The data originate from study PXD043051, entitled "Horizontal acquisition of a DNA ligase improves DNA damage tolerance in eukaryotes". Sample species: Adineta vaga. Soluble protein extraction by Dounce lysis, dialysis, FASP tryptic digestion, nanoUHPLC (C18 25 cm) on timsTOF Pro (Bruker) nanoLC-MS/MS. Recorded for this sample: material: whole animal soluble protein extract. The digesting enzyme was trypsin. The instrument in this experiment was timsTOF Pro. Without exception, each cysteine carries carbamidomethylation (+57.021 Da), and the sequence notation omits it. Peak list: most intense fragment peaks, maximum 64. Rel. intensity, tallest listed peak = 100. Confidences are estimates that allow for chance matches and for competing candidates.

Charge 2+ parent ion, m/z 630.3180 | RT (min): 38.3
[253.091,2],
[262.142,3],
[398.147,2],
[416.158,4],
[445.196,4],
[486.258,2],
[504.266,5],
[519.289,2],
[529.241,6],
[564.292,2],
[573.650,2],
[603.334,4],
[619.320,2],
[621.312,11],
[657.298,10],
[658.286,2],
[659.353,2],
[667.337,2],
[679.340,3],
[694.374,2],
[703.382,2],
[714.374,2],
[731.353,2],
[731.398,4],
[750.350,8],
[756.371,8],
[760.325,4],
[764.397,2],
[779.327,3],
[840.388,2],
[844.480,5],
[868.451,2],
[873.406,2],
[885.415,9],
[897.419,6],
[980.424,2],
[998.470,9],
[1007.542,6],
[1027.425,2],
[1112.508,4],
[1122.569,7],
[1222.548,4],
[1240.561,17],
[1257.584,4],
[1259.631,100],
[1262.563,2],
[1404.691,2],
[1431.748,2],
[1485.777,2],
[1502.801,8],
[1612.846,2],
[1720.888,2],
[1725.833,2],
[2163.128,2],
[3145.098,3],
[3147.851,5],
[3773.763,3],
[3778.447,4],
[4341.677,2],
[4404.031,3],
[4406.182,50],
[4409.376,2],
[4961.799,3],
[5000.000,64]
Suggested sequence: HDYLQVEIDK (50%); alternatively HDYIQVEIDK (50%)
Mass alone cannot separate the I and L versions.
Precursor neutral mass: 1258.621 Da
Peak identities, assuming the first: 262.142 y2, 504.266 y4, 603.334 y5, 731.398 y6, 844.480 y7, 1007.542 y8, 1122.569 y9, 253.091 b2, 416.158 b3, 529.241 b4, 657.298 b5, 756.371 b6, 885.415 b7, 486.258 y4-18, 714.374 y6-17, 398.147 b3-18, 621.312 precursor-18^2+, 1259.631 precursor
Probably mixed in: QMTFEGGFQGR (2+, m/z 629.29): 564.292 y5, 750.350 y7, 897.419 y8, 998.470 y9